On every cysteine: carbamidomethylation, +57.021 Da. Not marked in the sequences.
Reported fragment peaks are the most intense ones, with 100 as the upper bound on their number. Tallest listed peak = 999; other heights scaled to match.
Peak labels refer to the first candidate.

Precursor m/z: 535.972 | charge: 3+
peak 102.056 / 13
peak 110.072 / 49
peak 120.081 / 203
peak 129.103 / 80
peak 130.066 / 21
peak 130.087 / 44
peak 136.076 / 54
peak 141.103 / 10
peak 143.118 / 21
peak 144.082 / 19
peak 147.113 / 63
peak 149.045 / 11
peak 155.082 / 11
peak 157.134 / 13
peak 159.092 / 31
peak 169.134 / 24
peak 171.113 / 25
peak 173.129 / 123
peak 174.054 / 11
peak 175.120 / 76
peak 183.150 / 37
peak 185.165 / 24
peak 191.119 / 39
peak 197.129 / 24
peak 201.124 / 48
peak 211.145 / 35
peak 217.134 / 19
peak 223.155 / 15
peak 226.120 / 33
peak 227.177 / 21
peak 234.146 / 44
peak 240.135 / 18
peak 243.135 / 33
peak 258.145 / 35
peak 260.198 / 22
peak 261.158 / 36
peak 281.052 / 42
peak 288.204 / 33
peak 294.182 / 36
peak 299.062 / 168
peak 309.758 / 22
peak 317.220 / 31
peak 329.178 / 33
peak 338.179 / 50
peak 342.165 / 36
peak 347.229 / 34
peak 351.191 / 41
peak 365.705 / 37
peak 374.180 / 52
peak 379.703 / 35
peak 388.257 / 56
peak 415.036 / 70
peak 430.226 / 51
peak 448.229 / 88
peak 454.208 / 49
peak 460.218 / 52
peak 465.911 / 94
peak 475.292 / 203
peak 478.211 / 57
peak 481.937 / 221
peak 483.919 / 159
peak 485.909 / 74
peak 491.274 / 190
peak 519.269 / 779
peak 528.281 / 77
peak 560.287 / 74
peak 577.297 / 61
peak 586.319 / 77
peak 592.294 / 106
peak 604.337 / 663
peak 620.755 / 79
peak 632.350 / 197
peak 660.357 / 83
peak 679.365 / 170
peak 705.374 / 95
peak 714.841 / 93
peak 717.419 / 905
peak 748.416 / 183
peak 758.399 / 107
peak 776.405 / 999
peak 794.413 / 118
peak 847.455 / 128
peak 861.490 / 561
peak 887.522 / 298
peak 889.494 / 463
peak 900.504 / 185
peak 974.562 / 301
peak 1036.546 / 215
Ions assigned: imm E = 102.056 | imm F = 120.081 | y1-H2O = 129.103 | y1-NH3 = 130.087 | int(GL-CO) = 143.118 | y1 = 147.113 | int(GL) = 171.113 | int(LS-CO) = 173.129 | int(LS) = 201.124 | int(LL) = 227.177 | int(LSG-H2O) = 240.135 | int(LE) = 243.135 | int(LSG) = 258.145 | y2 = 260.198 | y3 = 317.220 | b7-H2O++ = 351.191 | b8-H2O++ = 379.703 | y4 = 388.257 | b4-H2O = 430.226 | b4 = 448.229 | y5 = 475.292 | a5 = 491.274 | b5 = 519.269 | y6-H2O = 586.319 | y6 = 604.337 | b6 = 632.350 | y7 = 717.419 | a8 = 748.416 | b8-H2O = 758.399 | b8 = 776.405 | y9 = 887.522 | b9 = 889.494 | y10 = 974.562
Proposed sequence: RGFSALSGLLESAGLK
Match probability: 99%
Share of listed intensity explained: 62%
Backbone bonds with an ion: 12 of 15
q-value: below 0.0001
Residues the ladder does not order: R1-S4

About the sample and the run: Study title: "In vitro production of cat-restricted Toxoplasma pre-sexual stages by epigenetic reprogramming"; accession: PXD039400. The study's record names Homo sapiens and Toxoplasma gondii RH. Sample details: strain: RH AP2XII-1 mAID / AP2XI-2 mAID; material: infected human foreskin fibroblast cells; genotype: AP2XII-1 and AP2XI-2 conditional double knockdown (auxin-inducible degron); treatment: indole-3-acetic acid (AP2 depletion); time: 48 h; medium: DMEM with 10% fetal bovine serum. The peptides come from proteins digested with trypsin. Instrument used: Q Exactive HF.